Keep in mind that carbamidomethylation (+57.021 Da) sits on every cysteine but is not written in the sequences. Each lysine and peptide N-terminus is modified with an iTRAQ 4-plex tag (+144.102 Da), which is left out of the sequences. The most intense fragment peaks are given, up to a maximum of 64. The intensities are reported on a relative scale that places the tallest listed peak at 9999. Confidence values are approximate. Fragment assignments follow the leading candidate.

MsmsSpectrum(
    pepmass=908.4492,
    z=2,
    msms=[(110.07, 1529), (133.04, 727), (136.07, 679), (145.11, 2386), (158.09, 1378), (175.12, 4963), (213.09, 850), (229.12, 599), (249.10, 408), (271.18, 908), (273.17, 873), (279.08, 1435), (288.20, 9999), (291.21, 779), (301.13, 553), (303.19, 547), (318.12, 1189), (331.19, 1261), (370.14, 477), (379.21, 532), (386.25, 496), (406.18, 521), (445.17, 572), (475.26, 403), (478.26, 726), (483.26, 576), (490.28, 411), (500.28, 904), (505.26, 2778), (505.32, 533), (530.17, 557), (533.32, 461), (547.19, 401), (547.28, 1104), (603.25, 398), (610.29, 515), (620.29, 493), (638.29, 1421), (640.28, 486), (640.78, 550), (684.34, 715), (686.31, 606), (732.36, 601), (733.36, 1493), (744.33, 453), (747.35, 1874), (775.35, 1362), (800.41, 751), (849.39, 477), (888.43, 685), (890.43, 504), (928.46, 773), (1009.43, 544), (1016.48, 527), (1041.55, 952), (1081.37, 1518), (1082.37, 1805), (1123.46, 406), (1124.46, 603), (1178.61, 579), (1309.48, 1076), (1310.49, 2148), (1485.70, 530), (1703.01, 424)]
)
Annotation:
175.12 → y(1)+
288.20 → y(2)+
500.28 → y(4)+
800.41 → y(6)+
928.46 → y(7)+
1041.55 → y(8)+
1178.61 → y(9)+
1485.70 → y(11)+
331.19 → b(1)+
478.26 → b(2)+
638.29 → b(3)+
775.35 → b(4)+
888.43 → b(5)+
1016.48 → b(6)+
158.09 → y(1)-NH3+
271.18 → y(2)-NH3+
483.26 → y(4)-NH3+
303.19 → a(1)+
610.29 → a(3)+
747.35 → a(4)+
213.09 → int(PD)
229.12 → int(DI)
301.13 → int(HY)
379.21 → int(HIQ)
445.17 → int(FCH)
110.07 → immonium H
133.04 → immonium C(cam)
136.07 → immonium Y
145.11 → cleaved tag
Top hit: WFCHIQHYPDIR, confident
Calculated monoisotopic mass: 1814.8797 Da
Error: +2.3 ppm
Matched intensity: 59%
Backbone bonds with an ion: 9 of 11
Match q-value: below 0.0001
Source protein: Eukaryotic translation elongation factor 1 epsilon-1 (Eef1e1, Q9D1M4)
Order not shown by the fragments: H7-Y8, P9-D10

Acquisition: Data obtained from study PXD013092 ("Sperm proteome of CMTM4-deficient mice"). Organism(s): Mus musculus. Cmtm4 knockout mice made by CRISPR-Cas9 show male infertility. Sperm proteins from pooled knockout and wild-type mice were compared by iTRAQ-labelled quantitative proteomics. Sample details: material: sperm; itraq mix: Cmtm4 knockout and wild type. Protease: trypsin. Acquisition was done on Q Exactive.